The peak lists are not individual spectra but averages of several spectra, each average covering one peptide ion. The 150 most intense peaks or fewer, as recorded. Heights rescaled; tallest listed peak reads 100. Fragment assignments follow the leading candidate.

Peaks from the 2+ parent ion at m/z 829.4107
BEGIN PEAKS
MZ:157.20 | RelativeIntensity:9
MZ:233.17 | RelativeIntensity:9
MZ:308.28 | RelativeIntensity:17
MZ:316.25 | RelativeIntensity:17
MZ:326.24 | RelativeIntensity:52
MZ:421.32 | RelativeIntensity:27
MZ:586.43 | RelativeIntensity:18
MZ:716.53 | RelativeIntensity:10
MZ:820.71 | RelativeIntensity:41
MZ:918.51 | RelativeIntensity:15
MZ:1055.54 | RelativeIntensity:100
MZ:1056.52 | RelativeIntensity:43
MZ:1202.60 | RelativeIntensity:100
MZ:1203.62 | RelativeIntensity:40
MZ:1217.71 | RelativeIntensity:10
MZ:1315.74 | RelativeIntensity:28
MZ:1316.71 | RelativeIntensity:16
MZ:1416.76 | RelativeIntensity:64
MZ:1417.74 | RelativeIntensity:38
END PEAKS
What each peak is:
  326.24 b3-NH3
  586.43 b5-NH3
  716.53 b6-H2O
  820.71 precursor-H2O++
  918.51 b8-H2O
  1055.54 y9
  1056.52 y9 isotope
  1202.60 y10
  1203.62 y10 isotope
  1217.71 b11-H2O
  1315.74 y11
  1316.71 y11 isotope
  1416.76 y12
  1417.74 y12 isotope
Proposed peptide: QITLFMSDIADEFK
Confidence in the match: 0.90
Mods: none | Order not shown by the fragments: Q1-I2, M6-K14

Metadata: The sample was prepared from Zea mays. Which fragmentation method? HCD. MS2 resolution: low (0.5 m/z tolerance).